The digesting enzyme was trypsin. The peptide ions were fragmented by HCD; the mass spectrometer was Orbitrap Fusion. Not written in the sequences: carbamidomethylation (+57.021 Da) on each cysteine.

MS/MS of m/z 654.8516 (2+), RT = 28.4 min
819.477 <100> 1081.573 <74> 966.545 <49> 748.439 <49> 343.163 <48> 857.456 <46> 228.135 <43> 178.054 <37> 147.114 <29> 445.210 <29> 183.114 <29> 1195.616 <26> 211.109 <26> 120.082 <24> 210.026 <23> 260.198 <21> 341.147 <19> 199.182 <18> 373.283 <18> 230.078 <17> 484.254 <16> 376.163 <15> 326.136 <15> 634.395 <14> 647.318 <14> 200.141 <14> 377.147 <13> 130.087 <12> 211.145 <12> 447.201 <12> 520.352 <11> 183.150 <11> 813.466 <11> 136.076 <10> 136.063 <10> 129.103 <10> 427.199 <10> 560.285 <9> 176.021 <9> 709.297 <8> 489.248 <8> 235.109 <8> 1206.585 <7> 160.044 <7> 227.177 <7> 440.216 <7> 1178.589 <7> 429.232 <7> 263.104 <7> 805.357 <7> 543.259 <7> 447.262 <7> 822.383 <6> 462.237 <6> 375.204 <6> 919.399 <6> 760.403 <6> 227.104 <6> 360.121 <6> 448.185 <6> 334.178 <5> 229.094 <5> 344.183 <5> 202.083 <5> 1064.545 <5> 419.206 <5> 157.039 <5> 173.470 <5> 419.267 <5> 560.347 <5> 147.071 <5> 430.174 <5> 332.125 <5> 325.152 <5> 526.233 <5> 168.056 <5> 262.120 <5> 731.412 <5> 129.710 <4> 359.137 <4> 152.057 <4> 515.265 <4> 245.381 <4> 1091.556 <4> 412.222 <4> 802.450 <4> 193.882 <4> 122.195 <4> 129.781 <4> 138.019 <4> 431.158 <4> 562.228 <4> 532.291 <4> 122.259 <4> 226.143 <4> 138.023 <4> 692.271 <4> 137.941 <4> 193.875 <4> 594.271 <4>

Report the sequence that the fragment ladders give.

The neutral mass of the precursor (m/z 654.8516, 2+) is 1307.689 Da.

y ladder from the C-terminus, baseline water + proton = 19.018:
y1 147.114: +128.096 = K
y2 260.198: +113.084 = L/I
y3 373.283: +113.085 = L/I
y4 520.352: +147.069 = F
y5 634.395: +114.043 = N
y6 748.439: +114.044 = N
y7 819.477: +71.038 = A
y8 966.545: +147.068 = F
y9 1081.573: +115.028 = D
y10 1195.616: +114.043 = N
MH+ - last y ion: 113.08 = L/I

b series (read from the N-terminus; start 1.007, a proton):
b2 228.135: +227.128 = a mass that would fit A + R, or L/I + N, or Q + V
b3 343.163: +115.028 = D

The peptide LNDFANNFLIK is the match, with a theoretical mass of 1307.687 Da. Telling L from I takes more than these masses.

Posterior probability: 99%
Peak annotations: 819.477: y7, 1081.573: y9, 966.545: y8, 748.439: y6, 343.163: b3, 228.135: b2, 147.114: y1, 1195.616: y10, 211.109: b2-NH3, 120.082: immonium F, 260.198: y2, 199.182: int. LI-CO, 373.283: y3, 230.078: int. ND, 376.163: int. NNF, 326.136: b3-NH3, 634.395: y5, 200.141: a2, 377.147: int. NDF, 130.087: y1-NH3, 447.201: int. FANN, 520.352: y4, 129.103: y1-H2O, 489.248: int. NNFL, 235.109: int. DF-CO, 227.177: int. LI, 1178.589: y10-NH3, 263.104: int. DF, 543.259: b5-H2O, 375.204: int. NFL, 919.399: b8-NH3, 448.185: int. NDFA, 229.094: int. NN, 202.083: int. ND-CO, 1064.545: y9-NH3, 325.152: b3-H2O, 262.120: int. NF, 731.412: y6-NH3, 802.450: y7-NH3